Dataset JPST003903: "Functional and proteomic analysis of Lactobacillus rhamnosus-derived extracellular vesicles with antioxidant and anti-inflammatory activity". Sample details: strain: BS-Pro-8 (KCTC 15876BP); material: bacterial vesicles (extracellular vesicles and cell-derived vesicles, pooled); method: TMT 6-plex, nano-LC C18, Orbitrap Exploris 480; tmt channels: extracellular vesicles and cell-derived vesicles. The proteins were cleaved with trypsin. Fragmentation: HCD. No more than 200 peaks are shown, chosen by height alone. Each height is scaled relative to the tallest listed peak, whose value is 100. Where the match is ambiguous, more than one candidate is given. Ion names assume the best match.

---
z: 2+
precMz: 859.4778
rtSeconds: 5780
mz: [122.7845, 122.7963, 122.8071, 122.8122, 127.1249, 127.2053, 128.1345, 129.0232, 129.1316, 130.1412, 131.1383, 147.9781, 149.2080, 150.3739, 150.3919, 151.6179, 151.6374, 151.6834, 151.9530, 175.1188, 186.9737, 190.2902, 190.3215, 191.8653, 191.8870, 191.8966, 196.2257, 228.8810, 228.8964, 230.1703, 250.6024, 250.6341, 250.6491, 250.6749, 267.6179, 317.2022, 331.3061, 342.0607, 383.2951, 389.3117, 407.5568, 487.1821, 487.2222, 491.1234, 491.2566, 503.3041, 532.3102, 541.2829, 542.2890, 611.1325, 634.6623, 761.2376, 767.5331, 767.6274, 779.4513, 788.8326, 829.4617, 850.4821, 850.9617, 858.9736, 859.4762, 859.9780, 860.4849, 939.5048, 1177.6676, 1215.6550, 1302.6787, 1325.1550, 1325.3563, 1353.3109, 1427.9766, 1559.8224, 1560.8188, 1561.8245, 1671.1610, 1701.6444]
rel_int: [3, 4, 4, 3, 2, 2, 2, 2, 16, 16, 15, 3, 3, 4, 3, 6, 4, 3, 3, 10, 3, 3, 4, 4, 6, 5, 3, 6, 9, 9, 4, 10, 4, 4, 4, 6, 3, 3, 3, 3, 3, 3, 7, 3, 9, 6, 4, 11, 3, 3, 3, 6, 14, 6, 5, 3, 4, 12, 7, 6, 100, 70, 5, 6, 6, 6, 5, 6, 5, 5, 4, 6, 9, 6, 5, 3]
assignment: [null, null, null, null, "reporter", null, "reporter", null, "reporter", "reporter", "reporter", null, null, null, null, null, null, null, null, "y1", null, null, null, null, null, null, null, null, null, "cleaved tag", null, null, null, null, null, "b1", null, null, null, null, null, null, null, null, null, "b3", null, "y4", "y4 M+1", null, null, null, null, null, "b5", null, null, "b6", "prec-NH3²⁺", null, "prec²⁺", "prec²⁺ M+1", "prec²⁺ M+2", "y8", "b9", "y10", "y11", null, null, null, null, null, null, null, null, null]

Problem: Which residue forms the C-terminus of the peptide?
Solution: R = arginine.

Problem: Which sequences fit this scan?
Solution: (tmt)-SVSYLAIVDQTHR
Match confidence: 0.99

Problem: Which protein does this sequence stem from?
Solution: Lysozyme (H0N82_10055, A0A7Z9DRM1), residues 523 to 535; number of other genes with the same peptide: 2.

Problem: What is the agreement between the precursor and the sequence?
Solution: The error is +2.8 ppm, given a calculated m/z of 859.4754.